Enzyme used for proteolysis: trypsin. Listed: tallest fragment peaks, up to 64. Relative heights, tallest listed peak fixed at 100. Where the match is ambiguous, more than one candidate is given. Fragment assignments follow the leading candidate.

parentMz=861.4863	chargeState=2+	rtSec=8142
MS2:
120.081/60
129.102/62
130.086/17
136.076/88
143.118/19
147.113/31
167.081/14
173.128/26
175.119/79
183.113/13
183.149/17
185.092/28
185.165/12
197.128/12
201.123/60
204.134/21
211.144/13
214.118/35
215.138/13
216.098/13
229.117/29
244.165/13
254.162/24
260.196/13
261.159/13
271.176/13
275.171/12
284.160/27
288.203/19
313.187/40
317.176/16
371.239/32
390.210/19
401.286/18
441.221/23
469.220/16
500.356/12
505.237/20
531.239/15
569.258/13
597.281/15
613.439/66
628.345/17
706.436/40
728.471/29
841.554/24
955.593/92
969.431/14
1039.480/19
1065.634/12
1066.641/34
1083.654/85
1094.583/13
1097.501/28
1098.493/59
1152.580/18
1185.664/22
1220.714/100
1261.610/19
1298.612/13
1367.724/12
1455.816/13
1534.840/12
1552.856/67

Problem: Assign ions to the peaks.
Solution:
- 175.119: y1 +R
- 288.203: y2 +I
- 401.286: y3 +I
- 500.356: y4 +V
- 613.439: y5 +L
- 728.471: y6 +D
- 841.554: y7 +L
- 955.593: y8 +N
- 1083.654: y9 +Q
- 1220.714: y10 +H
- 441.221: b8 2+
- 271.176: y2-NH3
- 1065.634: y9-H2O
- 1534.840: y13-NH3
- 143.118: a2
- 469.220: internal-PSFH
- 597.281: internal-PSFHQ
- 120.081: immonium F

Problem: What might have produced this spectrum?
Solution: GIPSFHQNLDLVIIR (confidence 99%)

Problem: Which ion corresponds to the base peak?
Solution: That's y10 at m/z 1220.714, in other words the last 10 residues (HQNLDLVIIR), charge 1+.

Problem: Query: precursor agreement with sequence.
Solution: Error -2.5 ppm vs. calculated m/z 861.4885.